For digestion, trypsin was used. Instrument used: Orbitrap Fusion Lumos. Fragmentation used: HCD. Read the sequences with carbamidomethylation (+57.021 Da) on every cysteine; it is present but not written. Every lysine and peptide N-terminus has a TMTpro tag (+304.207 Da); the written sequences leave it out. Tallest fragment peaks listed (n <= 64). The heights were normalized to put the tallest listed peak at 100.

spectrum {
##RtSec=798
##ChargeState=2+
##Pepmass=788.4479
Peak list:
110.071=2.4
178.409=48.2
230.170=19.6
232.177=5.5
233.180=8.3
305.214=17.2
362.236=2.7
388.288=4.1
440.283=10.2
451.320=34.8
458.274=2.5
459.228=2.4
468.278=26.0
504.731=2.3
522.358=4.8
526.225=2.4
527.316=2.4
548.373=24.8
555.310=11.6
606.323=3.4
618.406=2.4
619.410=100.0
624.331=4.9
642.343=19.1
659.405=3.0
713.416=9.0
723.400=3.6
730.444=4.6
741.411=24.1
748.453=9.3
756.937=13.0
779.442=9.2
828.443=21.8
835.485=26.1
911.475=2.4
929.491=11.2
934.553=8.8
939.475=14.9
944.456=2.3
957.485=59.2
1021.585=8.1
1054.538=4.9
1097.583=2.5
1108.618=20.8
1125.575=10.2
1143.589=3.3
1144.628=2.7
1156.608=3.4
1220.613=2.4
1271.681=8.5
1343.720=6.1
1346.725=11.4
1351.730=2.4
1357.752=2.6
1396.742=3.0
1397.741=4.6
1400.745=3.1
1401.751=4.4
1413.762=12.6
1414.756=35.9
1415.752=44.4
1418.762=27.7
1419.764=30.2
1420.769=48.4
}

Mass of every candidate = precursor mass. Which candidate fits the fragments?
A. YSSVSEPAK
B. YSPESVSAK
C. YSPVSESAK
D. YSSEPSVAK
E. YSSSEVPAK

Option A: YSSVSEPAK.

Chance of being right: 99%
Annotation: y3 619.410, b6 957.485, y1 451.320, y5 835.485, b1 468.278, b4 741.411, b5 828.443, y8 1108.618, b3 642.343, cleaved tag 305.214, b6-H2O 939.475, b2 555.310, a6 929.491, a1 440.283, b8 1125.575, y4 748.453, p-H2O^2 779.442, a4 713.416, y6 934.553, y7 1021.585, b3-H2O 624.331, b7 1054.538, y2 522.358, y4-H2O 730.444, b4-H2O 723.400, a8 1097.583, a2 527.316